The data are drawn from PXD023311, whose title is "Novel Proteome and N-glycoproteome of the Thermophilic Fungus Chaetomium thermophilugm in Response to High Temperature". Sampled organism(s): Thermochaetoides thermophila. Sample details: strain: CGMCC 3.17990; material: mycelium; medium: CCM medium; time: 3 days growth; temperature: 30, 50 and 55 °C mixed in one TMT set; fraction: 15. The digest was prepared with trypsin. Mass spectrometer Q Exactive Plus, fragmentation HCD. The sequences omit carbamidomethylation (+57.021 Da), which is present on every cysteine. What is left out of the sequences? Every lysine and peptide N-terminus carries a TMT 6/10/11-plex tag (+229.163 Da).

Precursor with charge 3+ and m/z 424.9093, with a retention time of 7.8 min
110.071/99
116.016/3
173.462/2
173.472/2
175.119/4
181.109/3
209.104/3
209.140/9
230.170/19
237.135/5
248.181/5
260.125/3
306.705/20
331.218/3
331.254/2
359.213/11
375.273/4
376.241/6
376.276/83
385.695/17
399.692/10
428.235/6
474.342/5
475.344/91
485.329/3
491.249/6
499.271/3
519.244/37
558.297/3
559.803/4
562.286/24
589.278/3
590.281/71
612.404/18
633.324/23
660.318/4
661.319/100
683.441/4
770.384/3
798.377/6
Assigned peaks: y1 +K (376.276); y2 +V (475.344); y3 +H (612.404); y3^2+ (306.705); y4 +A (683.441); b1 +E (359.213); b2 +C (519.244); b3 +A (590.281); b4 +A (661.319); b5 +H (798.377); b5^2+ (399.692); a1 (331.218); a2 (491.249); a3 (562.286); a4 (633.324); a5 (770.384); int. AH-CO (181.109); int. AH (209.104); int. HV-CO (209.140); int. HV (237.135); imm(H) (110.071); tag ion (230.170)
Interpretation: ECAAHVK
Certainty: 99%
Other contenders: none close
PTMs: only the fixed ones | Elemental formula: C49[13C]8H95N13[15N]2O15S | Matched intensity: 89% | Protein: ABM domain-containing protein (CTHT_0020870, G0S3F9) | Location: 25-31 | Organism: Chaetomium thermophilum | Measured neutral mass: 1271.706 Da